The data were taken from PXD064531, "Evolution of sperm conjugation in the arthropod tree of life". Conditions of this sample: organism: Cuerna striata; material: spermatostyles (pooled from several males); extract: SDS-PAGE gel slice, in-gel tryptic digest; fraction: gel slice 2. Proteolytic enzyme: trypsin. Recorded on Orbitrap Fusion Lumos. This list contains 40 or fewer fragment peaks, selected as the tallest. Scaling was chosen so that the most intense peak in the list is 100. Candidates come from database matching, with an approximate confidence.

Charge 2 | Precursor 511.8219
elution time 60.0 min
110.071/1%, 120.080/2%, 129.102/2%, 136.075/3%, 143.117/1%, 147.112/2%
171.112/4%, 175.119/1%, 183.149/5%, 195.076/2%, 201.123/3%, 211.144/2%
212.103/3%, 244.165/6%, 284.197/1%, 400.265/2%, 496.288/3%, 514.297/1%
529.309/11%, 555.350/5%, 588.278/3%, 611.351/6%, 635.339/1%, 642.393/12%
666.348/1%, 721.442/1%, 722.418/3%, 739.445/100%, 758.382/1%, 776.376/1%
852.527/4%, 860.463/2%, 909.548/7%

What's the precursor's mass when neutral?
Result 1021.629 Da; calc: (m/z − 1.00728) × 2.

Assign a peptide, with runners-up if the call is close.
LGLPIERPK
Estimated confidence: 99%

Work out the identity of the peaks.
739.45: y(6), 642.39: y(5), 529.31: y(4), 909.55: y(8), 244.17: y(2), 183.15: int(LP-CO), 171.11: b(2), 852.53: y(7), 722.42: y(6)-NH3, 496.29: int(PIER), 129.10: y(1)-H2O, 211.14: int(LP), 147.11: y(1), 400.27: y(3), 284.20: b(3), 143.12: a(2)

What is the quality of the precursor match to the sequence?
Computed m/z 511.8215, giving +0.8 ppm error.

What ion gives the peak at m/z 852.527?
m/z 852.527 is y(7): the last 7 residues (LPIERPK), charge 1+.

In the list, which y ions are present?
y1, y2, y3, y4, y5, y6, y7 and y8.